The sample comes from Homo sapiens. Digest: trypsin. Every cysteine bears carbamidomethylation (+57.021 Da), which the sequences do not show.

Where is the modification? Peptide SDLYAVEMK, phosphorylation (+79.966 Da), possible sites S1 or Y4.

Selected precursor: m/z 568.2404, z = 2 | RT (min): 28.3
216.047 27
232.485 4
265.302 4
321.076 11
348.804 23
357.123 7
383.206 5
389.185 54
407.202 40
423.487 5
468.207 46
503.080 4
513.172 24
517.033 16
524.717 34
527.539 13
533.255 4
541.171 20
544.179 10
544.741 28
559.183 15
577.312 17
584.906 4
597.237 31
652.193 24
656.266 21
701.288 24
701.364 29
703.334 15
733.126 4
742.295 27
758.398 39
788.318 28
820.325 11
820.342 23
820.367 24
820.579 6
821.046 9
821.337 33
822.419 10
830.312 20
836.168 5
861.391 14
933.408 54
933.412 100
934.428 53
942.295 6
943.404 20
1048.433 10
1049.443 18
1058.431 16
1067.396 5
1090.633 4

The peptide is SDLY(ph)AVEMK, with the modification on Y4. Y4 fits y8^2+ at 524.717, y6 at 820.325 and y7 at 933.412; the alternative, S1, fails to.

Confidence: 99%
Peak annotations: y3-H2O (389.185), y3 (407.202), y8^2+ (524.717), b4-H2O (541.171), b4 (559.183), y5 (577.312), y6 (820.325), y7 (933.412), y8 (1048.433)